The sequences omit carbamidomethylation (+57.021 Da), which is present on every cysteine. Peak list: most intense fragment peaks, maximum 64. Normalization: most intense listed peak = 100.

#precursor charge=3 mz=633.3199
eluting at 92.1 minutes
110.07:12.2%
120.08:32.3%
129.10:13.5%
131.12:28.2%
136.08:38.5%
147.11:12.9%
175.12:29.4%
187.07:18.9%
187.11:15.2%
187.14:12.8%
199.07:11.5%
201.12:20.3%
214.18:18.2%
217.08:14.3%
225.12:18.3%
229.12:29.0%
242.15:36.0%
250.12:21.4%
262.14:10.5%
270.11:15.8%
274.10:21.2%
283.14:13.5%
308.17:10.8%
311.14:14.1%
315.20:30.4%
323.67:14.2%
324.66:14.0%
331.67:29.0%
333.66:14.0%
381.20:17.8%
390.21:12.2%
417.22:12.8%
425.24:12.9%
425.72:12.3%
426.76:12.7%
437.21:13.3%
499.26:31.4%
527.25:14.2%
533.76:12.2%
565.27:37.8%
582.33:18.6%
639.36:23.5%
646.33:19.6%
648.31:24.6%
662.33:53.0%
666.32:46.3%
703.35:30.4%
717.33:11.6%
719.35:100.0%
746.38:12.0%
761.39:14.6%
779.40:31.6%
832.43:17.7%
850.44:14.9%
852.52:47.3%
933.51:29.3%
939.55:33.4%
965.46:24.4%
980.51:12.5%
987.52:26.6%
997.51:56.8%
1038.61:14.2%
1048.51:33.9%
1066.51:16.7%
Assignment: HGLEQTIADTLGPGGIM(diox)R (85%)
Mods: dioxidation on M17
Molecular formula: C79H132N24O28S
Monoisotopic mass: 1896.9364 Da
Intensity explained: 44%
Bonds covered: 11 of 17
Neutral mass: 1896.938 Da
Peak assignments: 110.07 immonium H, 175.12 y1, 187.07 internal-AD, 199.07 internal-DT-H2O, 217.08 internal-DT, 283.14 b5++, 308.17 b3, 324.66 b6-H2O++, 331.67 y6++, 333.66 b6++, 381.20 b7-H2O++, 390.21 b7++, 425.72 b8++, 437.21 b4, 533.76 b10++, 565.27 b5, 648.31 b6-H2O, 662.33 y6, 666.32 b6, 719.35 y7, 761.39 b7-H2O, 779.40 b7, 832.43 y8, 850.44 b8, 965.46 b9, 1048.51 y10, 1066.51 b10

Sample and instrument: The proteins were cleaved with trypsin. Spectrometer: Q Exactive HF.